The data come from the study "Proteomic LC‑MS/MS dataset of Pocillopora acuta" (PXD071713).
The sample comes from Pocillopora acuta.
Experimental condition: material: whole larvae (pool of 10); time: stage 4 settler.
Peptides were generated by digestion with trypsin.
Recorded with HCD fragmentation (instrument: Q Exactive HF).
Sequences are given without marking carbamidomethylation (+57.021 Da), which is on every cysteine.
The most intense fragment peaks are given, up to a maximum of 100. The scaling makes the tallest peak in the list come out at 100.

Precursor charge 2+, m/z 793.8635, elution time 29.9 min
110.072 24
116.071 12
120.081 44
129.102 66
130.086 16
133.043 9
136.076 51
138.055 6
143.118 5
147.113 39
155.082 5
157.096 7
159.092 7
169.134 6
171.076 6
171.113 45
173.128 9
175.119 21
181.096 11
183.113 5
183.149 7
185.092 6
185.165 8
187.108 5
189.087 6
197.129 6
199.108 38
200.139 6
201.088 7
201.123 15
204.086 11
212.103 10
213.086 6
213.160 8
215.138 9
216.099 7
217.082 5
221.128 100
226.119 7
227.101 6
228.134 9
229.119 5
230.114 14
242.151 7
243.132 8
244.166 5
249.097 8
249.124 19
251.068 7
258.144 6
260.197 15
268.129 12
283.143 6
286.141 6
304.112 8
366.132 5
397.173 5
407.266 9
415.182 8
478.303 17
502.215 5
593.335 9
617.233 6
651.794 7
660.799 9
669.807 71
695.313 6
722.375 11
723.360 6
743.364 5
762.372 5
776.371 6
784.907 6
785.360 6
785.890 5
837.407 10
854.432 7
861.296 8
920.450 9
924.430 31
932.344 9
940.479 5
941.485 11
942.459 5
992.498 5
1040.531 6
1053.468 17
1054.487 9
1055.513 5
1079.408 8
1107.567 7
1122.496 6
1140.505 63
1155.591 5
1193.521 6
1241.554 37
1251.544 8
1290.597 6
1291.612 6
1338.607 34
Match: TFPTSESDEDAFIK
Conf.: 0.99
Modified residues: none; Theoretical neutral mass: 1585.7148 Da; Precursor error: -1.5 ppm; Backbone bonds with an ion: 12 of 13; Measured neutral mass: 1585.712 Da
Ions assigned: 147.113 is y1, 260.197 is y2, 407.266 is y3, 478.303 is y4, 593.335 is y5, 722.375 is y6, 837.407 is y7, 924.430 is y8, 1053.468 is y9, 1140.505 is y10, 1241.554 is y11, 1338.607 is y12, 669.807 is y12^2, 249.124 is b2, 129.102 is y1-18, 130.086 is y1-17, 1122.496 is y10-18, 660.799 is y12-18^2, 221.128 is a2, 171.076 is int(TS-18), 171.113 is int(PT-28), 181.096 is int(PT-18), 189.087 is int(TS), 199.108 is int(PT), 217.082 is int(SE), 268.129 is int(PTS-18), 286.141 is int(PTS), 304.112 is int(SES), 415.182 is int(PTSE), 502.215 is int(PTSES), 120.081 is immonium F